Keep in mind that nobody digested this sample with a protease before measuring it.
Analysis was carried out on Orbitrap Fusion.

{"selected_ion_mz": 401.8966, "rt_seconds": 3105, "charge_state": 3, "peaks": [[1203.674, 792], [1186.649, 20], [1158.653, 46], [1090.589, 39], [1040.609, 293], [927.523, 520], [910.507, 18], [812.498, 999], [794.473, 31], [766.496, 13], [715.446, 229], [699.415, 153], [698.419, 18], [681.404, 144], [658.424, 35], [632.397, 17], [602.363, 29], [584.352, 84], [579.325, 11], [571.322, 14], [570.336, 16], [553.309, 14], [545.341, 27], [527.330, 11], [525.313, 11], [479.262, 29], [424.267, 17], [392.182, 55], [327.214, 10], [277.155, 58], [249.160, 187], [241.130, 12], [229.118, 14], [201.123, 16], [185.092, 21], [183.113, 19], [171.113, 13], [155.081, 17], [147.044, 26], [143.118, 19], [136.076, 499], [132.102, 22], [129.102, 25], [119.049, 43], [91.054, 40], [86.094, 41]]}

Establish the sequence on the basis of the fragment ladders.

Neutral precursor mass: 1202.668 Da, from m/z 401.8966 at charge 3+.

y fragments, read from the C-terminus, starting with one water and one proton (19.018):
y1 132.102: +113.084 = L/I
y ion 545.341: +413.239 = an unassigned stretch
y ion 658.424: +113.083 = L/I
y ion 715.446: +57.022 = G
y ion 812.498: +97.052 = P
y ion 927.523: +115.025 = D
y ion 1040.609: +113.086 = L/I
Gap from the last y ion to MH+: 163.07 = Y

b ladder from the N-terminus, baseline proton = 1.007:
b2 277.155: +276.148 = a gap that could be L/I + Y
b3 392.182: +115.027 = D

Together the steps give YLDPGL<413.239>L, with each open stretch written as its mass. Leu and Ile weigh the same, so both are written L.

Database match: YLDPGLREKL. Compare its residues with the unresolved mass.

413.239: REK, 413.239 by calculation
Calculated mass 1202.666 Da; observed 1202.668 Da.

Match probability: 99%
Fragment ions:
132.10  y1 +L
545.34  y4 +REK
658.42  y5 +L
715.45  y6 +G
812.50  y7 +P
927.52  y8 +D
1040.61  y9 +L
277.16  b2 +YL
392.18  b3 +D
527.33  y4-H2O
698.42  y6-NH3
910.51  y8-NH3
249.16  a2
1203.67  precursor
143.12  int GL-CO
155.08  int PG
171.11  int GL
201.12  int LD-CO
229.12  int LD
327.21  int GLR
424.27  int PGLR
553.31  int PGLRE
681.40  int PGLREK
86.09  imm(L/I)
136.08  imm(Y)